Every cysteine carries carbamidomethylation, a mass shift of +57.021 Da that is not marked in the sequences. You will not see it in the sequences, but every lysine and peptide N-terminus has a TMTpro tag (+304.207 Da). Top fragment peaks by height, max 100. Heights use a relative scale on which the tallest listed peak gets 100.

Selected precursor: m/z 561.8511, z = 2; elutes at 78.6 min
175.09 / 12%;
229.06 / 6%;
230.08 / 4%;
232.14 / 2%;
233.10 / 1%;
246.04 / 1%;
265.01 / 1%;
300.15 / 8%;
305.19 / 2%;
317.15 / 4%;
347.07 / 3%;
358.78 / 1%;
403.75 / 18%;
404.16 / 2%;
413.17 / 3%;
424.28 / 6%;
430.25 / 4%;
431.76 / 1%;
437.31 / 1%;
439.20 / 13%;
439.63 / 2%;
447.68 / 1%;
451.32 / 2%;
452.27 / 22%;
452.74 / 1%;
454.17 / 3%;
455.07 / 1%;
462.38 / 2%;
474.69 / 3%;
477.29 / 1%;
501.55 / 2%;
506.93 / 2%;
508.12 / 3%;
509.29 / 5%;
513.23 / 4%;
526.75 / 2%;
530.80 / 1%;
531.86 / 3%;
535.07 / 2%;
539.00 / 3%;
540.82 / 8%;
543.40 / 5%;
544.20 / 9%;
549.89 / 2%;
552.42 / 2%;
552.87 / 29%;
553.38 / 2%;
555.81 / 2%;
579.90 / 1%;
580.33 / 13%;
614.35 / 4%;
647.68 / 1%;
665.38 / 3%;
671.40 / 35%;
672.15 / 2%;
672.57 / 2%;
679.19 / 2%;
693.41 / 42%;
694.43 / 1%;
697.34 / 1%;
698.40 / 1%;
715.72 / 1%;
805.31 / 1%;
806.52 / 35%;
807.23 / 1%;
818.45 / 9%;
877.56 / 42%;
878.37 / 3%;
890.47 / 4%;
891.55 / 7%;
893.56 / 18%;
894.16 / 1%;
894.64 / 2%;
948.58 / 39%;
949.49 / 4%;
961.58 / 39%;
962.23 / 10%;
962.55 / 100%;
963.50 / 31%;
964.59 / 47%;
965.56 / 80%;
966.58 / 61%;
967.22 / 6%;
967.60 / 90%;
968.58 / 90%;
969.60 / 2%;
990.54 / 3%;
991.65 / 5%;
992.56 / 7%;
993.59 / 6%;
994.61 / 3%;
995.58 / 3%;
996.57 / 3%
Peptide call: FGALLAAR
Estimated confidence: 0.99
Other candidates: none found
Modifications: only the fixed ones; Theoretical neutral mass: 1121.6882 Da; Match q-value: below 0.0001; Precursor neutral mass: 1121.688 Da
Assignments: 175.09 y1, 317.15 y3, 430.25 y4, 543.40 y5, 614.35 y6, 671.40 y7, 452.27 b1, 509.29 b2, 580.33 b3, 693.41 b4, 806.52 b5, 877.56 b6, 948.58 b7, 229.06 y2-17, 300.15 y3-17, 413.17 y4-17, 424.28 a1, 552.42 a3, 665.38 a4, 552.87 prec-18^2, 694.43 b4 iso1, 878.37 b6 iso1, 949.49 b7 iso1

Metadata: The origin of the sample is Streptomyces formicae. Sample details: material: whole-cell biomass; medium: SFM agar; time: 5 days growth. The digesting enzyme was trypsin. The instrument in this experiment was Orbitrap Eclipse; ions were fragmented by CID. The fragment scans are low resolution (about ±0.5 m/z).